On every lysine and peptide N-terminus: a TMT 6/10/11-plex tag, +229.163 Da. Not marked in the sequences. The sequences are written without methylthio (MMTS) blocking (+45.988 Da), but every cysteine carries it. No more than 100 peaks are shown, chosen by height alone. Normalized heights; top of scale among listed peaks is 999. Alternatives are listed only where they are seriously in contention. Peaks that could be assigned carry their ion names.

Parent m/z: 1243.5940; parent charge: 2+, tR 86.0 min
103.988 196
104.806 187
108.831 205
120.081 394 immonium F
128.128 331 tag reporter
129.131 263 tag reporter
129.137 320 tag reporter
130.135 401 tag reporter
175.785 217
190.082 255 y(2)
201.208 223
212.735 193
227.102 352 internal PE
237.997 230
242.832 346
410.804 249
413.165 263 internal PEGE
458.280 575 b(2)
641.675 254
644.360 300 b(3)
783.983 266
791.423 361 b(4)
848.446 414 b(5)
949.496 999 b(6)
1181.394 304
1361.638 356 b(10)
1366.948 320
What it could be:
1. DIWFGTPEGEFVSMGVISDGN - 0.90
Modified residues: only the fixed ones | Precursor error: +2.4 ppm | Intensity explained: 64% | Bonds covered: 7 of 20 | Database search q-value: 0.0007 | From protein: Malate dehydrogenase (MDH1, G1SQG5) | Residues: 256-276 | Species: Oryctolagus cuniculus | Measured neutral mass: 2485.173 Da | Specificity: one end was not made by the enzyme | Residues the ladder does not order: D1-I2, P7-E10, F11-D19, G20-N21

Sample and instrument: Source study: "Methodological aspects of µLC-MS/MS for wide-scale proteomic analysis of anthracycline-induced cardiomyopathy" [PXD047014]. The analysed material came from Oryctolagus cuniculus. Sample details: strain: New Zealand White; material: left ventricular myocardium; tmt channels: daunorubicin-treated and saline control, 3 animals each. The peptides come from proteins digested with trypsin. Tandem mass spectra were obtained on Q Exactive by means of HCD fragmentation.